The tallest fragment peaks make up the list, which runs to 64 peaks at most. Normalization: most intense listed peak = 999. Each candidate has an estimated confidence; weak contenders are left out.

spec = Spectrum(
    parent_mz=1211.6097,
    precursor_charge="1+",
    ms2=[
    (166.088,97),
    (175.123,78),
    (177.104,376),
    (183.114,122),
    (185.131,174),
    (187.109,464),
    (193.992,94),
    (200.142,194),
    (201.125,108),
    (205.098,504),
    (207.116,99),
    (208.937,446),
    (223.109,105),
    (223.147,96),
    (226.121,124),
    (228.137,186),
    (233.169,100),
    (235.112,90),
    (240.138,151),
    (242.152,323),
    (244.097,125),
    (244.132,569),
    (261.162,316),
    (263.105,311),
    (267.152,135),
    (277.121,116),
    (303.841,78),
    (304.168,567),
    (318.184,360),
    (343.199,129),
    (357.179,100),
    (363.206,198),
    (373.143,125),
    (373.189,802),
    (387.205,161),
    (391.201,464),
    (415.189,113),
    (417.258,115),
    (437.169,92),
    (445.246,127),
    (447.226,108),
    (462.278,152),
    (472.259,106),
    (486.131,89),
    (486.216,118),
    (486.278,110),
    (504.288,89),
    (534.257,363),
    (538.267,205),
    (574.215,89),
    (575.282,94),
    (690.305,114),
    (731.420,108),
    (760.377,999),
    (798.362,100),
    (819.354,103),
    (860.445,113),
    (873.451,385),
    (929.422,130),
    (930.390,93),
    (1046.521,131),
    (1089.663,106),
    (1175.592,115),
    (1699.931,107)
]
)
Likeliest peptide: not identified
Observed mass: 1210.602 Da

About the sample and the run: Biological source: Borreliella burgdorferi. The sample: strain: B31; time: stationary phase; method: Q Exactive.